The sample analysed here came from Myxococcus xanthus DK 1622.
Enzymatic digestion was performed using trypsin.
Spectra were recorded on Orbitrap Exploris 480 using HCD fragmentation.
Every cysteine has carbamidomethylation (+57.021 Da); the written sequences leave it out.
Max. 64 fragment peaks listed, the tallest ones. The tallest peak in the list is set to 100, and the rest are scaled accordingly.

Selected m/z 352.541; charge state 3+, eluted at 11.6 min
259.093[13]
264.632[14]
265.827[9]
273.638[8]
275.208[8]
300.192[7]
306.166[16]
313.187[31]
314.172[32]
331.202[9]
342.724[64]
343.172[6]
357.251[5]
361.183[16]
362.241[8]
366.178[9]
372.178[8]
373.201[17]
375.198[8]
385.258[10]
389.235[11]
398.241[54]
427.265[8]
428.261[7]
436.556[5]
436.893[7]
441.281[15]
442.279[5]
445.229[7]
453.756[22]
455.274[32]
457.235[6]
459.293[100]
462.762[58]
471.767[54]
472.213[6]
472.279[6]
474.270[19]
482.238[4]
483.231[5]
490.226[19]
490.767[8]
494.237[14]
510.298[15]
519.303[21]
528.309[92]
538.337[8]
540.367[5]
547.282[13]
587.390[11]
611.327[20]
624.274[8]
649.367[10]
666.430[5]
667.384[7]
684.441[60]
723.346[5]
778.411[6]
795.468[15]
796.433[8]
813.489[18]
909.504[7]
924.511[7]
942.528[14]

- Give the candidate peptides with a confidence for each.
  1) IEEPKPSKK	0.99

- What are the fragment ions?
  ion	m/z
y4+	459.293
prec++	528.309
y6++	342.724
y6+	684.441
y8-H2O++	462.762
y7-H2O++	398.241
y8++	471.767
int KPS	313.187
y7+	813.489
y4-H2O+	441.281
y7-H2O+	795.468
y8+	942.528
int EE	259.093
y5+	587.390
y2+	275.208
int PKPSK	538.337
y3+	362.241
b3+	372.178
b8+	909.504
y8-H2O+	924.511
y6-H2O+	666.430

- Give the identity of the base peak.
  The ion observed at m/z 459.293 is y4+. It represents the last 4 residues (PSKK), charge 1+.

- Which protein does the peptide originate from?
  Large ribosomal subunit protein bL19 (rplS, Q1D6I1), residues 114 to 122.

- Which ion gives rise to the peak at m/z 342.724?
  Peak at m/z 342.724, assigned y6++: the last 6 residues (PKPSKK), charge 2+.

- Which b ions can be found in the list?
  b3 and b8.